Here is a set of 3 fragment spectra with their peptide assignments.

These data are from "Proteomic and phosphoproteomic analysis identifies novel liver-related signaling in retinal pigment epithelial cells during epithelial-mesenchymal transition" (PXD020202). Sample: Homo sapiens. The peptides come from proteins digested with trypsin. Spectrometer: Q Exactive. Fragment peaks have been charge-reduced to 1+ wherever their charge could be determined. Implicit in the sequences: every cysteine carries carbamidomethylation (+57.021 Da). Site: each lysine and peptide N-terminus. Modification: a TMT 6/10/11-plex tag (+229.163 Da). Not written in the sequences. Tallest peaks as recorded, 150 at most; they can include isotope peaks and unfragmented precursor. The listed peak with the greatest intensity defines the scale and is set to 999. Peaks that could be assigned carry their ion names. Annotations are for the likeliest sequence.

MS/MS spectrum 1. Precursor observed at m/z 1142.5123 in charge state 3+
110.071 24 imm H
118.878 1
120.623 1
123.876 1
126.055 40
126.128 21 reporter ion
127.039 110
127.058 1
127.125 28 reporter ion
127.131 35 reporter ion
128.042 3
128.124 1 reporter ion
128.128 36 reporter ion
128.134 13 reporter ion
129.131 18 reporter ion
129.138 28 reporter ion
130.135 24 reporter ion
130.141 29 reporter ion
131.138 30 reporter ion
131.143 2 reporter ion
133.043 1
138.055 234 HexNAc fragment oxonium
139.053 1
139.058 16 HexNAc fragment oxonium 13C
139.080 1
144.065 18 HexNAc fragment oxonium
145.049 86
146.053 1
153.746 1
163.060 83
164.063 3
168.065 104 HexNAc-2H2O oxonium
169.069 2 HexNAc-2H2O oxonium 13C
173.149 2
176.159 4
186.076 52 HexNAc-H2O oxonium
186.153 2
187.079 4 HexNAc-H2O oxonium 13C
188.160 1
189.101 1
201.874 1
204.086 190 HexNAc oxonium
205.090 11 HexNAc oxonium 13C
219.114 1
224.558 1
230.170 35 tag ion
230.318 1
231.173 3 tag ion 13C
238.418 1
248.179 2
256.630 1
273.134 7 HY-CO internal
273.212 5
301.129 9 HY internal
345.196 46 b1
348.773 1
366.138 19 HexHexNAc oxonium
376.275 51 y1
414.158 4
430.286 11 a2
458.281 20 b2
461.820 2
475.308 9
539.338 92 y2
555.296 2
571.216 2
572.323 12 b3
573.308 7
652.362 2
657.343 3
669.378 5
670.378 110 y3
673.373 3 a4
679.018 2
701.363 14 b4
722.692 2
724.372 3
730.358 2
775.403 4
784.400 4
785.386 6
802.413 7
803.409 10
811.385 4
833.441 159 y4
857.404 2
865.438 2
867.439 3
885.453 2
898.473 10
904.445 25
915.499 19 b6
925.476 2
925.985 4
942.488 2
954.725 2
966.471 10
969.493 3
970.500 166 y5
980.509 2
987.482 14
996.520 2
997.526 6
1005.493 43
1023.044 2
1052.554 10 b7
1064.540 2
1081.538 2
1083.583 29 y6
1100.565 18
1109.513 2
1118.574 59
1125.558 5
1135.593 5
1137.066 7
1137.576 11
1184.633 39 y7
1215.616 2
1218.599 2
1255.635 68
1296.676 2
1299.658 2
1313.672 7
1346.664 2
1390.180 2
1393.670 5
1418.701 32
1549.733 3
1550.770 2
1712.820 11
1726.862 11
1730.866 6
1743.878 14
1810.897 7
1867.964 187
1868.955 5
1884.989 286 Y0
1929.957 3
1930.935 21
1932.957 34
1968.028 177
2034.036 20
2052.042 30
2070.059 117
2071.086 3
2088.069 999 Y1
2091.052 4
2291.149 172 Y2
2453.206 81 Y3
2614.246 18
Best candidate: DLN[Glycan:HexNAc2Hex7]ETIHYMYK
Probability: 0.90
Formula: C138[13C]8H231N19[15N]2O69S; Theoretical neutral mass: 3424.5142 Da; Intensity explained: 69%; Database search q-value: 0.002

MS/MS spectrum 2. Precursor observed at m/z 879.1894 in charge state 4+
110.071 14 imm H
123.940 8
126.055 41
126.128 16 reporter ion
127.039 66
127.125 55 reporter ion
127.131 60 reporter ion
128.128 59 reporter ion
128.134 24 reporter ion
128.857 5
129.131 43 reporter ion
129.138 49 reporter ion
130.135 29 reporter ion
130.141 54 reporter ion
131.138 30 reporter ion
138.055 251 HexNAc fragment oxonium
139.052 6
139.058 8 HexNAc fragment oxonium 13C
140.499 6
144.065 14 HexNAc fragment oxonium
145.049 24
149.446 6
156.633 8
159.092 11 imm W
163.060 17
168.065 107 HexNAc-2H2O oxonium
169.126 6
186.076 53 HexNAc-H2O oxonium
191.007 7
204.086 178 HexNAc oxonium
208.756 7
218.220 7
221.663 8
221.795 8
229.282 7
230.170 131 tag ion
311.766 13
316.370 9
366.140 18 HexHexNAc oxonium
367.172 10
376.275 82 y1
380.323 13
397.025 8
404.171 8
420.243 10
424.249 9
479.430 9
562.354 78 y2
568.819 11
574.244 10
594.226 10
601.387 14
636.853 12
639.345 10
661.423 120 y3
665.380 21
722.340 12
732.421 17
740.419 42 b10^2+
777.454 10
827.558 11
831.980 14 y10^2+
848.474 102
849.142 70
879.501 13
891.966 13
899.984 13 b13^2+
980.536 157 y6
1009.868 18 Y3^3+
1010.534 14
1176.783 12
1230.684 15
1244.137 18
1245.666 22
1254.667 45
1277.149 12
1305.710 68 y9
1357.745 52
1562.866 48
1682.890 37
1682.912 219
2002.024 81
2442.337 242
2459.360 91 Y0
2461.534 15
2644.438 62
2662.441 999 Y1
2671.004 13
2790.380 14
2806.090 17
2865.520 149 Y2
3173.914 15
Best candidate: GHTN[Glycan:HexNAc2Hex4]GTKPLDGFDVWK
Probability: 0.90
Formula: C144[13C]12H244N27[15N]3O60; Theoretical neutral mass: 3512.7278 Da; Intensity explained: 65%; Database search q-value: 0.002

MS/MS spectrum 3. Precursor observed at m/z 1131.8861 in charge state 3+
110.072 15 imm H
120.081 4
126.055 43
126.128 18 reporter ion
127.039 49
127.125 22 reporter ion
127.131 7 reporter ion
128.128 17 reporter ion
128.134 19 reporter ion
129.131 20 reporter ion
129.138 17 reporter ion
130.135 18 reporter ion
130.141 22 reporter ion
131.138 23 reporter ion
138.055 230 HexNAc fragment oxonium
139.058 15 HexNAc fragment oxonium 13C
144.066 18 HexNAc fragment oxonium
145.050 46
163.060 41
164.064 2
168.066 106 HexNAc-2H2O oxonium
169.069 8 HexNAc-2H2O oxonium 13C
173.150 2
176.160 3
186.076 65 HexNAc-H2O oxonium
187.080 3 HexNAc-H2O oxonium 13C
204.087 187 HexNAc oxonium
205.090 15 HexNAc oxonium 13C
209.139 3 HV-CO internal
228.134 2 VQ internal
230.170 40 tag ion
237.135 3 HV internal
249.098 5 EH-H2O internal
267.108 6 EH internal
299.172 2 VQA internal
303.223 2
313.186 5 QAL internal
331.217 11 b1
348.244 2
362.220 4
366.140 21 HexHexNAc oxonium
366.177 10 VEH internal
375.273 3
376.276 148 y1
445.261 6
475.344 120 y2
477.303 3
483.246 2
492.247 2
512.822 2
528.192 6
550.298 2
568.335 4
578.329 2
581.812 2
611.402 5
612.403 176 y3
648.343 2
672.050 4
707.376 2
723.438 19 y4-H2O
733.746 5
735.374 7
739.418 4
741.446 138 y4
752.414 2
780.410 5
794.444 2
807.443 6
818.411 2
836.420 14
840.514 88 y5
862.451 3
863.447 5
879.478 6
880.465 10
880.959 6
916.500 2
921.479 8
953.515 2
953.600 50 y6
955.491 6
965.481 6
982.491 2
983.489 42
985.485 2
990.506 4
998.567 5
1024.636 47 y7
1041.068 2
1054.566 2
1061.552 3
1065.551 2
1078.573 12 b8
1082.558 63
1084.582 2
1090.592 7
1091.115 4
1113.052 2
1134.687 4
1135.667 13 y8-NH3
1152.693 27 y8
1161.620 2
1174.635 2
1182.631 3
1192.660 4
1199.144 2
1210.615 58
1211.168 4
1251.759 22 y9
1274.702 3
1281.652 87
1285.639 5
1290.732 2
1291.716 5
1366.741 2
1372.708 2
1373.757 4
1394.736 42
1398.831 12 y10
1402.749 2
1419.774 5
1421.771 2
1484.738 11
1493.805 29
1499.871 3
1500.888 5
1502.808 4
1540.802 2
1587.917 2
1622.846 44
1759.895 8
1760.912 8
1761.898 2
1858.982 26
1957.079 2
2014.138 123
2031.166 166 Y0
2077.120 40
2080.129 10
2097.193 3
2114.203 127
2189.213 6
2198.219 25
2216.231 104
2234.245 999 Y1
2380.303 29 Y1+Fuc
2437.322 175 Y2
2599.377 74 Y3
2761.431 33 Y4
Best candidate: TN[Glycan:HexNAc2Hex5Fuc1]STFVQALVEHVK
Probability: 0.90
Formula: C138[13C]8H239N23[15N]2O65; Theoretical neutral mass: 3392.6374 Da; Intensity explained: 72%; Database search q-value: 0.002